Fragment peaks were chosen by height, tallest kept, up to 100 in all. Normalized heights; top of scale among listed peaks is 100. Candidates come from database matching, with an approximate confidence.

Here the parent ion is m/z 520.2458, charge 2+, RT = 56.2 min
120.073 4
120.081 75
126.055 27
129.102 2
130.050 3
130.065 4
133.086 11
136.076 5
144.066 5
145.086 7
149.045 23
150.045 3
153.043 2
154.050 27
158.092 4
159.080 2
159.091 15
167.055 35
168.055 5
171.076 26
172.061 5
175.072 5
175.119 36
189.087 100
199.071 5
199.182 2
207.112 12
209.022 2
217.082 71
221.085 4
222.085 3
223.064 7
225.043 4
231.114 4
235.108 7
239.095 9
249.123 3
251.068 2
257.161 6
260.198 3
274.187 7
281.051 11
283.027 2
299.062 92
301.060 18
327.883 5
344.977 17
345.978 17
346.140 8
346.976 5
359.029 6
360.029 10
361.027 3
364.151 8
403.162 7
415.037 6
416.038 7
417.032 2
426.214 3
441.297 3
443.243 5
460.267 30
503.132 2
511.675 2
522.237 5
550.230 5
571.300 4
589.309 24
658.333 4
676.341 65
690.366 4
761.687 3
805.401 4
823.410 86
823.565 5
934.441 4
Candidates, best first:
* SEFSEWVR, 99%
Modifications: none
Chemical formula: C47H66N12O15
Calculated monoisotopic mass: 1038.4771 Da
Precursor mass error: -0.0 ppm
Bonds covered: 6 of 7
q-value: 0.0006
From protein: Dynein heavy chain, cytoplasmic (PTSG_06350, F2UCN3)
Position in protein: 2440-2447
Neutral mass: 1038.477 Da
Annotation:
175.119 y1
274.187 y2
460.267 y3
589.309 y4
676.341 y5
823.410 y6
217.082 b2
364.151 b3
158.092 y1-NH3
257.161 y2-NH3
443.243 y3-NH3
571.300 y4-H2O
658.333 y5-H2O
805.401 y6-H2O
934.441 y7-H2O
199.071 b2-H2O
346.140 b3-H2O
189.087 a2
207.112 FS-CO internal
235.108 FS internal
403.162 SEW internal
550.230 FSEW internal
120.081 immonium F
159.091 immonium W

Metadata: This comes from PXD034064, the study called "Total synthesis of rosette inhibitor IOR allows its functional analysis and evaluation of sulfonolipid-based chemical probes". enzyme=trypsin.